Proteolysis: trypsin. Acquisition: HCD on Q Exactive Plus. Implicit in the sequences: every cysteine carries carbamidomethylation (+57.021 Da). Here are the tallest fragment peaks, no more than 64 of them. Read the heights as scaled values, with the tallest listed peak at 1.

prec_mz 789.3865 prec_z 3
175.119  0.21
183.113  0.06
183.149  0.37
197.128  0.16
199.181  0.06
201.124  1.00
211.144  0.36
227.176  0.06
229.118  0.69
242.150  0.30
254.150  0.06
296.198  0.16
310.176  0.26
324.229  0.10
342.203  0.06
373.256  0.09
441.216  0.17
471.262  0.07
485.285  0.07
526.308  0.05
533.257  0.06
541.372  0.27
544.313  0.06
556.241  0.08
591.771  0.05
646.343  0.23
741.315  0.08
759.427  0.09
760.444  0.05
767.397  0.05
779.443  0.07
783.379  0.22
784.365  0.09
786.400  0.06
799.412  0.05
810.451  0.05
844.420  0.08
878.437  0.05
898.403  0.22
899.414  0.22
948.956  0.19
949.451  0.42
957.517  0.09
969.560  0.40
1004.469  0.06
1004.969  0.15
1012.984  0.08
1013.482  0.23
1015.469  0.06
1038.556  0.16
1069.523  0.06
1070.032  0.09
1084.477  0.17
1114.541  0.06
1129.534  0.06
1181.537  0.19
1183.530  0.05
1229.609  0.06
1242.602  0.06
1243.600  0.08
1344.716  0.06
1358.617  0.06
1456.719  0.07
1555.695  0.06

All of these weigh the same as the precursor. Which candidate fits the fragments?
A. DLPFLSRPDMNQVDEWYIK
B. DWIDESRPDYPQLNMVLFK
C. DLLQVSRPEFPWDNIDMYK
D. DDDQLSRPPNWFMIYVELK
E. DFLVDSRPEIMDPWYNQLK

The answer is C, DLLQVSRPEFPWDNIDMYK.

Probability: 99%
Ions assigned: a2 (201.124); b2 (229.118); y15^2 13C (949.451); internal LQ (242.150); y2 (310.176); y14^2 (899.414); y6 (783.379); y7 (898.403); y15^2 (948.956); y9 (1181.537); y3 (441.216); y8 (1084.477); b9 (1038.556); y17^2 13C (1070.032); y16^2 (1012.984); y4 (556.241); b3 (342.203); internal LL-CO (199.181); y17^2 (1069.523); y16-NH3^2 (1004.469); internal LL (227.176)